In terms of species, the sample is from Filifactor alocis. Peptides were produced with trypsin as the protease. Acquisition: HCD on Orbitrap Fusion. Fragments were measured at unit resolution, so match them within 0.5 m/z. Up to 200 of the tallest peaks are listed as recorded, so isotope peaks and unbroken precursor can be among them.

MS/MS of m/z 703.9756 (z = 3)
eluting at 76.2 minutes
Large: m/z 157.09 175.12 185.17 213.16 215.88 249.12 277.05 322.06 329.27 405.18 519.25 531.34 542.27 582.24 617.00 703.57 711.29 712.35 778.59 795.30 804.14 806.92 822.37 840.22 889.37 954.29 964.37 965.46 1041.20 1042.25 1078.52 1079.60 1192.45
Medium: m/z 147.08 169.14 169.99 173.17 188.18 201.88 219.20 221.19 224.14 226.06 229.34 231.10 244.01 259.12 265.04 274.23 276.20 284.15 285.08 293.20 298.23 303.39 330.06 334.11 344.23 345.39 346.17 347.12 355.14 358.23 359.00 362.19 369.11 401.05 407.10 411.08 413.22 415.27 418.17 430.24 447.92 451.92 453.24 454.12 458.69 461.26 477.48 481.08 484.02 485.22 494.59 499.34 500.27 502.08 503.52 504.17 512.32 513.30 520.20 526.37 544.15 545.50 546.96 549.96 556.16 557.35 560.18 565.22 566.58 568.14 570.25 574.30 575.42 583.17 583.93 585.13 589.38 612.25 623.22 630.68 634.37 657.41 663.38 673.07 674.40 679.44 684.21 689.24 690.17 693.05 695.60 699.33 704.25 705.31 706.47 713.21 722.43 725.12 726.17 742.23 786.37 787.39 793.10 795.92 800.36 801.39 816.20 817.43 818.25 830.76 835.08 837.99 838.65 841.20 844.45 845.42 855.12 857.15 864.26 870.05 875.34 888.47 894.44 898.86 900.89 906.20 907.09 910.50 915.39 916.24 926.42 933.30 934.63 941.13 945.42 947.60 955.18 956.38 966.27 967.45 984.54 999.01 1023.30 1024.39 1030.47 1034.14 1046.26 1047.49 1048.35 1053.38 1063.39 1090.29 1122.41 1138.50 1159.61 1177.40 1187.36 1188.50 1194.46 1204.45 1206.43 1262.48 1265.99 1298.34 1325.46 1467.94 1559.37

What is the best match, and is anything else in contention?
1) LYGVTEDQYSNEEEMFR | very strong, 99%

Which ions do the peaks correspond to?
y1-H2O	157.09
y1	175.12
a2	249.12
b2	277.05
y2	322.06
b3	334.11
y3	453.24
y4	582.24
b6	663.38
y5	711.29
y6	840.22
y6 iso1	841.20
y14(2+)	889.37
y7	954.29
y7 iso1	955.18
y16(2+)	999.01
y8	1041.20
y8 iso1	1042.25
y9	1204.45

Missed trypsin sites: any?
No missed sites.

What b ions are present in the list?
b2, b3 and b6.

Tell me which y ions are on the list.
y1, y2, y3, y4, y5, y6, y7, y8, y9, y14 and y16.

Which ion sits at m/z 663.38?
Peak at m/z 663.38, assigned b6: the first 6 residues (LYGVTE), charge 1+.